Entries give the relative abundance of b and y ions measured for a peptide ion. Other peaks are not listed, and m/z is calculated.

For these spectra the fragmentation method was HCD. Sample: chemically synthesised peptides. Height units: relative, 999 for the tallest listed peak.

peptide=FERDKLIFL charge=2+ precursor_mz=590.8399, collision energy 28
[132.10,50] y1
[277.12,20] b2
[279.17,809] y2
[338.67,10] b5++
[392.25,20] y3
[395.22,160] b6++
[433.22,20] b3
[451.76,390] b7++
[452.78,30] y7++
[525.29,519] b8++
[548.25,50] b4
[633.43,10] y5
[676.34,160] b5
[789.43,420] b6
[902.51,999] b7
[904.56,10] y7
[1049.58,50] b8

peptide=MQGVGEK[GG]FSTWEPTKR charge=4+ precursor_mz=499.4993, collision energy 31
[175.12,90] y1
[251.16,270] y4++
[260.11,210] b2
[303.21,30] y2
[317.13,130] b3
[404.26,70] y3
[408.72,110] y6++
[416.20,60] b4
[459.25,210] y7++
[465.25,40] y10+++
[473.22,20] b5
[496.24,20] b8++
[501.31,999] y4
[502.76,350] y8++
[508.26,60] y11+++
[527.27,90] y12+++
[560.29,100] y13+++
[576.30,410] y9++
[579.30,80] y14+++
[602.26,30] b6
[630.36,280] y5
[697.36,120] y10++
[761.89,90] y11++
[790.40,330] y12++
[816.44,230] y6
[917.48,80] y7
[1004.52,60] y8
[1151.58,30] y9

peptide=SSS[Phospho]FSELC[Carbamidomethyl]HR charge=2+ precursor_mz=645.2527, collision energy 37
[175.07,110] b2
[175.12,450] y1
[312.18,260] y2
[342.07,40] b3
[357.67,20] y5++
[401.19,100] y6++
[472.21,629] y3
[474.72,70] y7++
[585.29,729] y4
[714.34,519] y5
[801.37,999] y6
[948.44,490] y7

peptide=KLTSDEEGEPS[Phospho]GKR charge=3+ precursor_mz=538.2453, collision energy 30
[175.12,160] y1
[242.19,130] b2
[312.65,999] y5++
[343.23,110] b3
[402.19,90] b7++
[405.68,90] y7++
[430.70,90] b8++
[545.29,280] b5
[624.29,260] y5
[674.34,360] b6
[686.27,220] y12++
[742.82,110] y13++
[803.38,320] b7
[810.35,110] y7
[860.40,629] b8
[989.44,699] b9